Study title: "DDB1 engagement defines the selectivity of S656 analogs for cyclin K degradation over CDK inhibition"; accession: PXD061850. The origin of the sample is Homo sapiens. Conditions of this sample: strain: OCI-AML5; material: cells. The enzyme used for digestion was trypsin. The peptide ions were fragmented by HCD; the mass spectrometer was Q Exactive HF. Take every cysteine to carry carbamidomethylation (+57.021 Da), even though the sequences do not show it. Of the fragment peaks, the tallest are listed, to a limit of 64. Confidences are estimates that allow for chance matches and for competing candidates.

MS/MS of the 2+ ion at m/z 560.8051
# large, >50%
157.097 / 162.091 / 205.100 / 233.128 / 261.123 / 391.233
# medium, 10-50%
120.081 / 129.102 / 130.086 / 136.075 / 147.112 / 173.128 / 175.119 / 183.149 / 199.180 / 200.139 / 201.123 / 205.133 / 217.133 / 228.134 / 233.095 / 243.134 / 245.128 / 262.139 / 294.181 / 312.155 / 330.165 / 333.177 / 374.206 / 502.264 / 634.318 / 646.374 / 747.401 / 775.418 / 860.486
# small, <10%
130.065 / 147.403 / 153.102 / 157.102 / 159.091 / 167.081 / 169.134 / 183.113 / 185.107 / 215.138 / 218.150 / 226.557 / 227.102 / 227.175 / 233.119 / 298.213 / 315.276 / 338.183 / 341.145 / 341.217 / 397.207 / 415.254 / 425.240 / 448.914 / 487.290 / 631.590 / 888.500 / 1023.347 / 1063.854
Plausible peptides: {"(+26.02)-YAILNEPFK": "85%"}
Monoisotopic mass: 1119.5964 Da
Mass error: -0.7 ppm
Bonds covered: 6 of 8
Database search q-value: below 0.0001
Protein: Chromodomain-helicase-DNA-binding protein 4 (CHD4, Q14839)
Position in protein: 1758-1766
Taxon: Homo sapiens
Precursor neutral mass: 1119.596 Da
Assigned peaks: 147.112 [y1], 294.181 [y2], 391.233 [y3], 634.318 [y5], 747.401 [y6], 860.486 [y7], 261.123 [b2], 374.206 [b3], 487.290 [b4], 129.102 [y1-H2O], 130.086 [y1-NH3], 502.264 [y4-H2O], 162.091 [a1], 233.128 [a2], 199.180 [int. IL-CO], 200.139 [int. LN-CO], 217.133 [int. PF-CO], 227.102 [int. EP], 227.175 [int. IL], 228.134 [int. LN], 245.128 [int. PF], 298.213 [int. AIL], 341.145 [int. NEP], 341.217 [int. ILN], 120.081 [F immonium], 136.075 [Y immonium]